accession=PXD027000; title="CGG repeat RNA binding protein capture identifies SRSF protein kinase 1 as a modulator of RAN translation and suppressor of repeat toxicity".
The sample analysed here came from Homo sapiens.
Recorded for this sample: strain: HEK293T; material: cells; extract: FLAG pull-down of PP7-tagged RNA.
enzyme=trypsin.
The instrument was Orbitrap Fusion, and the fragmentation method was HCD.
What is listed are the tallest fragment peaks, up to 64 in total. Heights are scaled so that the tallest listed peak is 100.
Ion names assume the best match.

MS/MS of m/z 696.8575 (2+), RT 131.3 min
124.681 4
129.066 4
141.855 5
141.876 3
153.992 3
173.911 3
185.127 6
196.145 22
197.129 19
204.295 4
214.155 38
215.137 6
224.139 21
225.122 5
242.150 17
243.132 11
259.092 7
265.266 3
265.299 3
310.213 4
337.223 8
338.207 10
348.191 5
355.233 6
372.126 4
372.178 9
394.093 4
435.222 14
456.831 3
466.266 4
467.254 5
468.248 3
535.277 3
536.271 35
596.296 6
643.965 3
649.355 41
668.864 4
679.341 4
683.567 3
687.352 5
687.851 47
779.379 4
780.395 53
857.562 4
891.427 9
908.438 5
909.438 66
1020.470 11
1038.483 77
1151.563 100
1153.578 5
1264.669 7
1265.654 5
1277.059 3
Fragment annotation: 185.127: y1, 348.191: y2, 435.222: y3, 536.271: y4, 649.355: y5, 780.395: y6, 909.438: y7, 1038.483: y8, 1151.563: y9, 242.150: b2, 355.233: b3, 891.427: y7-H2O, 1020.470: y8-H2O, 224.139: b2-H2O, 225.122: b2-NH3, 337.223: b3-H2O, 338.207: b3-NH3, 466.266: b4-H2O, 467.254: b4-NH3, 596.296: b5-NH3, 214.155: a2, 687.851: prec-H2O(2+), 197.129: int. LT-H2O, 215.137: int. LT, 243.132: int. LE, 259.092: int. EE, 372.178: int. LEE
Best match: QLLEEMLTSYR[Label:13C(6)15N(4)], very high, 99%
PTMs: a heavy SILAC label on R11 | Formula: C54[13C]6H99N11[15N]4O20S | Monoisotopic mass: 1391.6994 Da | Error: +0.7 ppm | Intensity explained: 83% | Bonds covered: 9 of 10 | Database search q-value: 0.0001